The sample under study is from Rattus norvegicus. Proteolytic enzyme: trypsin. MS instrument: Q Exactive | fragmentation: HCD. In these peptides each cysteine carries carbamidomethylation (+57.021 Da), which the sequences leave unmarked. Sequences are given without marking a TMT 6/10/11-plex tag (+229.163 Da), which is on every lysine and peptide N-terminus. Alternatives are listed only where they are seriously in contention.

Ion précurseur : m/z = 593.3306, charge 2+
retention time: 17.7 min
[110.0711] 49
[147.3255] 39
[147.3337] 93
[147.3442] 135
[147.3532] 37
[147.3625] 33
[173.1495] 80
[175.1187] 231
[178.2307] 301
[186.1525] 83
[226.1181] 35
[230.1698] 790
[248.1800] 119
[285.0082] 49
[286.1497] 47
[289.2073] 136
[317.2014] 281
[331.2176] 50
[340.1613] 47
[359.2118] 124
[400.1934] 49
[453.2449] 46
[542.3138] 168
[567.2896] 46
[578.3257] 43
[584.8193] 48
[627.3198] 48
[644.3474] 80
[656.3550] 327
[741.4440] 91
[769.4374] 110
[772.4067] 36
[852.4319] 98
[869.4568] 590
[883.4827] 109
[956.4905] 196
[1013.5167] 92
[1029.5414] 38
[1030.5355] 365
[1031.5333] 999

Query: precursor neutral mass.
It is 1184.647 Da, since (m/z − 1.00728) × 2 gives that value.

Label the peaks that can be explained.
[(175.1187, "y1"), (230.1698, "tag ion"), (286.1497, "y2-NH3"), (289.2073, "a1"), (317.2014, "b1"), (340.1613, "internal PQN"), (400.1934, "y3-NH3"), (453.2449, "internal PQNL"), (542.3138, "b3"), (567.2896, "internal PQNLN"), (584.8193, "prec-NH3++"), (627.3198, "y5-NH3"), (644.3474, "y5"), (656.3550, "b4"), (741.4440, "a5"), (769.4374, "b5"), (772.4067, "y6"), (852.4319, "y7-NH3"), (869.4568, "y7"), (883.4827, "b6")]

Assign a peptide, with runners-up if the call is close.
SPQNLNQR
Match probability: 0.99
Could also be: none

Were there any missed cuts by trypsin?
Missed sites: 0.